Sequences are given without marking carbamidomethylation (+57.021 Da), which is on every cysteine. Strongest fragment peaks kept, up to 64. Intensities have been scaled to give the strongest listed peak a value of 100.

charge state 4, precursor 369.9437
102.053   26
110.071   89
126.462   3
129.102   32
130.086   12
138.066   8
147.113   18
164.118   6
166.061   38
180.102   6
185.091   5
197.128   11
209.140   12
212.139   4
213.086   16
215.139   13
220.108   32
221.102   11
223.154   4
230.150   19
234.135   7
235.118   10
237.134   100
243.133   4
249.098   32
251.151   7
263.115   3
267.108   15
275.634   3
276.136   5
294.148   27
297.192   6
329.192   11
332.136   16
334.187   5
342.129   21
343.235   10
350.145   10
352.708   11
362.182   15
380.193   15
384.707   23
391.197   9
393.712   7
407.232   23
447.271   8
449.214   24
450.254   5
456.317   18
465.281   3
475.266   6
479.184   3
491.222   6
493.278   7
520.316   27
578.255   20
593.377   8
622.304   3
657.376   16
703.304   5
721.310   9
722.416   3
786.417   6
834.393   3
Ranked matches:
* VHPDEIEHLIM[+15.9949]K	0.99
Formula: C65H105N17O20S | Precursor error: +1.0 ppm | Intensity explained: 76% | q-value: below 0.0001 | Organism: Sordaria macrospora | Precursor neutral mass: 1475.746 Da | Stretches of unproven order: V1-H2
Assignments:
ion	m/z
y1+	147.113
y2+	294.148
y3+	407.232
y4+	520.316
y5+	657.376
y5++	329.192
y6+	786.417
y6++	393.712
y7++	450.254
b2+	237.134
b3+	334.187
b4+	449.214
b5+	578.255
y1-H2O+	129.102
y1-NH3+	130.086
y2-CH4SO+	230.150
y2-H2O+	276.136
y3-CH4SO+	343.235
y4-CH4SO+	456.317
y5-CH4SO+	593.377
y5-CH4SO++	297.192
y6-CH4SO+	722.416
y6-H2O++	384.707
a2+	209.140
internal-PD-CO	185.091
internal-PD	213.086
internal-EI-CO	215.139
internal-HL-CO	223.154
internal-HP	235.118
internal-EI	243.133
internal-EH-H2O	249.098
internal-HL	251.151
internal-EH	267.108
internal-PDE	342.129
internal-HPD	350.145
internal-IEH-H2O	362.182
internal-IEH	380.193
internal-HPDE	479.184
internal-IEHL	493.278
internal-PDEIEH	721.310
immonium H	110.071

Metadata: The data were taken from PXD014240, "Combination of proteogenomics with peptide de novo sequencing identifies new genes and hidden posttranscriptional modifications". Source species: Sordaria macrospora. The sample: strain: R19027 (wild type); genotype: wild type; genome: PRJNA391581; material: mycelium; time: 7 days; medium: BMM liquid medium; method: trypsin digestion, pH 8. Digested with trypsin.